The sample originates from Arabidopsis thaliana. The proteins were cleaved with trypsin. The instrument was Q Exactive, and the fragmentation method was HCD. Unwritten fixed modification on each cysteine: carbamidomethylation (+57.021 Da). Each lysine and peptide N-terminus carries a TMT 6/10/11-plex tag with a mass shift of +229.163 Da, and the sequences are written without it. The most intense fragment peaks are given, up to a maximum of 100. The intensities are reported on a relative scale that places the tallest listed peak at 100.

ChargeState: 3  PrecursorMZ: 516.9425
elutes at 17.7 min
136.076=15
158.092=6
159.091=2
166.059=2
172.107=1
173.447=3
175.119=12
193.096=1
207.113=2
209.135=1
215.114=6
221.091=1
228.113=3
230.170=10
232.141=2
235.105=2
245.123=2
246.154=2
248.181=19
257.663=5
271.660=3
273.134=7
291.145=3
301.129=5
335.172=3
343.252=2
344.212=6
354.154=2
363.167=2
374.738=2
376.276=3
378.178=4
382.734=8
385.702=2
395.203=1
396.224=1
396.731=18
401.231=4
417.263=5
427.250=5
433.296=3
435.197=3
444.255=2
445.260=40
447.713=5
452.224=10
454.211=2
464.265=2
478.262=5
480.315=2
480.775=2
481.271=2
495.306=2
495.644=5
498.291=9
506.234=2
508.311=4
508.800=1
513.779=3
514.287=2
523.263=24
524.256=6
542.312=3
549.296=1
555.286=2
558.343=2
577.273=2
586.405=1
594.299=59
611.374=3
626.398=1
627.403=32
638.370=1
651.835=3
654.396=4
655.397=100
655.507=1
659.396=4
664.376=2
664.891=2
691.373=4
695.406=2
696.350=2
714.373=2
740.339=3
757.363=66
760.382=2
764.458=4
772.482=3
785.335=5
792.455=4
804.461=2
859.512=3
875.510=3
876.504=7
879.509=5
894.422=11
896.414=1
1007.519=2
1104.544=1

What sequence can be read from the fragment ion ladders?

At charge 3+, a precursor m/z of 516.9425 gives a neutral mass of 1547.806 Da.

y ladder, read from the C-terminal end, beginning with water plus a proton (19.018):
y1 175.119: +156.101 = R
y2 232.141: +57.022 = G
y3 395.203: +163.062 = Y
y4 452.224: +57.021 = G
y5 523.263: +71.039 = A
y6 594.299: +71.036 = A
y7 757.363: +163.064 = Y
y8 894.422: +137.059 = H
Gap between the last y ion and the whole peptide (MH+): 654.39 = an unresolved gap

Reading from the N-terminal end, the b series starts at a proton (1.007):
b1 344.212: +343.205 = N with the terminal +229.16
b2 445.260: +101.048 = T
b3 542.312: +97.052 = P
b4 655.397: +113.085 = L/I
b5 792.455: +137.058 = H

Spectrum assigned to NTPLHYAAGYGR (calc. 1547.805 Da). The steps do not tell L from I, so the letters chosen there are not shown by the ladders.

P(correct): 0.99
Annotation: immonium Y (136.076) | y1-NH3 (158.092) | y1 (175.119) | GY-CO internal (193.096) | YA-CO internal (207.113) | y2-NH3 (215.114) | GY internal (221.091) | intact tag (230.170) | y2 (232.141) | YA internal (235.105) | HY-CO internal (273.134) | HY internal (301.129) | b1 (344.212) | YAAG internal (363.167) | y3-NH3 (378.178) | y3 (395.203) | b5 2+ (396.731) | a2 (417.263) | b2-H2O (427.250) | y4-NH3 (435.197) | b2 (445.260) | y8 2+ (447.713) | y4 (452.224) | b6 2+ (478.262) | y5-NH3 (506.234) | b7 2+ (513.779) | y5 (523.263) | b3 (542.312) | b8 2+ (549.296) | y6-NH3 (577.273) | y6 (594.299) | a4 (627.403) | b4-NH3 (638.370) | b4 (655.397) | y7-NH3 (740.339) | y7 (757.363) | a5 (764.458) | b5 (792.455) | y8 (894.422)